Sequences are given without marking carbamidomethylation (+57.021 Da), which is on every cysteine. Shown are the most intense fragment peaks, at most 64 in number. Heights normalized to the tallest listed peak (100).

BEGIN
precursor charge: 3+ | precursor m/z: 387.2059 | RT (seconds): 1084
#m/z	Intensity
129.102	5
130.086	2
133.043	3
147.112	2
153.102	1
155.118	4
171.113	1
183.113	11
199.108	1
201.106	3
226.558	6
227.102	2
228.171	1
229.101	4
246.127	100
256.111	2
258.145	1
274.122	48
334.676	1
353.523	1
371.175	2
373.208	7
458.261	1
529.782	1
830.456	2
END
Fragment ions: y(1)+ +K at 147.112; y(3)+ +PE at 373.208; y(7)+ at 830.456; y(9)++ +PM at 529.782; y(9)+++ at 353.523; b(2)+ +TP at 199.108; y(1)-H2O+ at 129.102; y(1)-NH3+ at 130.086; y(2)-H2O+ at 258.145; a(2)+ at 171.113
Proposed peptides:
1) TPMTEKVPEK: 90%
Mods: none
Elemental formula: C50H86N12O17S
Calculated monoisotopic mass: 1158.5955 Da
Precursor error: +0.4 ppm
Cleavages seen: 5 of 9
Protein: Ketoreductase domain-containing protein (Ferpe_0221, H9UA29)
Species: Fervidobacterium pennivorans
Measured neutral mass: 1158.596 Da
Order not shown by the fragments: T4-V7, P8-E9

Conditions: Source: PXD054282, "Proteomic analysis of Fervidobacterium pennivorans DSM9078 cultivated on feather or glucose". The material is from Fervidobacterium pennivorans DSM 9078. The sample: strain: DSM 9078; genome: CP003260. The digestion used trypsin. Instrument used: Orbitrap Exploris 480.